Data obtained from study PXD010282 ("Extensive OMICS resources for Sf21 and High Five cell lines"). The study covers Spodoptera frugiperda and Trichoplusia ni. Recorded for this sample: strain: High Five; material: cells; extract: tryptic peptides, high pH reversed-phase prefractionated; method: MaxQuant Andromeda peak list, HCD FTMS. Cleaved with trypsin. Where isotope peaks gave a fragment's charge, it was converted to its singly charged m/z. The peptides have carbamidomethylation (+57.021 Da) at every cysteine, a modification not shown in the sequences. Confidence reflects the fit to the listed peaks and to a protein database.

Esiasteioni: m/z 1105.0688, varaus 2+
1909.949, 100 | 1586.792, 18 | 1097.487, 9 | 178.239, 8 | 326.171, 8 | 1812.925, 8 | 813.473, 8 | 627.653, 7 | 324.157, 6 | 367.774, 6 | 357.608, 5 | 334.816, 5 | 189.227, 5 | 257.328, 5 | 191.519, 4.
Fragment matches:
* 813.473 = y7
* 1586.792 = y14
* 1812.925 = y16
* 1909.949 = y17
* 324.157 = int. PPE
* 326.171 = int. PLD
Top candidate: VSLPPEPMDTDTLPLDIEVK
Confidence: 60%
Observed mass: 2208.123 Da